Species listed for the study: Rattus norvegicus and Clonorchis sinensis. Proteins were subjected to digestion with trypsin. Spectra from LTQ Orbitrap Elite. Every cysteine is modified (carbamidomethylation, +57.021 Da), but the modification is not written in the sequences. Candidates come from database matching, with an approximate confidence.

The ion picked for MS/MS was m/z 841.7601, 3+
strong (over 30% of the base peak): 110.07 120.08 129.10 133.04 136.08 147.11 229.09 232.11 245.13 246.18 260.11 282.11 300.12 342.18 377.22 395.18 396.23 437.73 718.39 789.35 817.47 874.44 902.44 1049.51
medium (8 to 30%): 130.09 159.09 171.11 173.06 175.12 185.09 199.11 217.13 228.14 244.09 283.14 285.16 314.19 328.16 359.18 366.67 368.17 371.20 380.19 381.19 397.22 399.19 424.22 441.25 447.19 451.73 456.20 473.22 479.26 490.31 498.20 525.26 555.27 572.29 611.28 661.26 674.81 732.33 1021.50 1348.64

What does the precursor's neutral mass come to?
2522.258 Da, the result of (m/z minus 1.00728) times 3.

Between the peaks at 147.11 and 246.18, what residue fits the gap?
A gap of 99.07 fits valine (V), residue mass 99.07.

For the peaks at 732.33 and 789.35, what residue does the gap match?
The two peaks differ by 57.02; this matches glycine (G), residue mass 57.02.

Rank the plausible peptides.
- KYDSTHGIFPSDVCVVGGNLMVK: 99%

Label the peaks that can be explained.
300.12 -> int. PSD | 129.10 -> y1-H2O | 395.18 -> b7 2+ | 718.39 -> y7 | 1049.51 -> b9 | 110.07 -> imm H | 229.09 -> int. GGN | 136.08 -> imm Y | 902.44 -> b8 | 817.47 -> y8 | 789.35 -> b7 | 342.18 -> int. GGNL | 133.04 -> imm C(cam) | 147.11 -> y1 | 120.08 -> imm F | 282.11 -> int. PSD-H2O | 377.22 -> y3 | 246.18 -> y2 | 447.19 -> int. FPSD | 130.09 -> y1-NH3 | 366.67 -> b6 2+ | 285.16 -> int. GNL | 732.33 -> b6 | 1348.64 -> b12 | 359.18 -> int. VCV | 674.81 -> b12 2+ | 399.19 -> int. PSDV | 490.31 -> y4 | 328.16 -> int. VGGN | 451.73 -> b8 2+ | 525.26 -> b9 2+

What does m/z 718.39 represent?
m/z 718.39 is y7: the last 7 residues (GGNLMVK), charge 1+.

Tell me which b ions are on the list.
b6, b7, b8, b9 and b12.

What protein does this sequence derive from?
Glyceraldehyde-3-phosphate dehydrogenase (CSKR_101937, A0A8T1MGG4, Clonorchis sinensis), residues 48 to 70.

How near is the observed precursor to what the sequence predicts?
The theoretical m/z is 841.7505, which gives an error of +11.4 ppm.